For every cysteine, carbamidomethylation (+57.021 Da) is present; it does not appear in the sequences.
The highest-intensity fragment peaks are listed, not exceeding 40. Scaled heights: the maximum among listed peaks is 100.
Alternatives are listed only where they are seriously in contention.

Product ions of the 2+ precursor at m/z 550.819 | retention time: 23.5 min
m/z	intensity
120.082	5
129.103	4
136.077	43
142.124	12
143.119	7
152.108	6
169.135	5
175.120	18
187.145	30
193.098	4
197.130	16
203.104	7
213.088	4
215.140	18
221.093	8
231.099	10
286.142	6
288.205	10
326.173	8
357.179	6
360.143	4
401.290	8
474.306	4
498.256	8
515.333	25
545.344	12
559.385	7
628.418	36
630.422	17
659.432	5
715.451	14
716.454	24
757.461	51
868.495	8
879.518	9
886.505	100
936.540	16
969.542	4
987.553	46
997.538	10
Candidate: LTEELNIIR, confident, 99%
Elemental formula: C48H85N13O16 | Calculated monoisotopic mass: 1099.6237 Da | Backbone bonds with an ion: 8 of 8 | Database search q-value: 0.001 | Cleavage: one end was not made by the enzyme | Order not fixed by the main ion series: none
Fragment assignments: 175.12 -> y1 | 187.15 -> a2 | 197.13 -> b2-H2O | 203.10 -> int(TE-CO) | 213.09 -> int(TE-H2O) | 215.14 -> b2 | 231.10 -> int(TE) | 288.21 -> y2 | 326.17 -> b3-H2O | 357.18 -> int(ELN) | 360.14 -> int(TEE) | 401.29 -> y3 | 515.33 -> y4 | 628.42 -> y5 | 757.46 -> y6 | 868.50 -> y7-H2O | 886.51 -> y7 | 969.54 -> y8-H2O | 987.55 -> y8

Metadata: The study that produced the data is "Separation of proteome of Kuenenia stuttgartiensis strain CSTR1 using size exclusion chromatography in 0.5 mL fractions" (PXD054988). Sample source (organism): Candidatus Kuenenia stuttgartensis. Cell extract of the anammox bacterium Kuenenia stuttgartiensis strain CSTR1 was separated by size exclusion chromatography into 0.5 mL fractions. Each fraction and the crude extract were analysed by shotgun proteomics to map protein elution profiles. Sample details: run type: fraction series; strain: CSTR1; material: cell extract; extract: size exclusion fraction F3 (0.5 mL); fraction: F3. The protein sample was treated with trypsin for digestion. The instrument in this experiment was Orbitrap Fusion; ions were fragmented by HCD.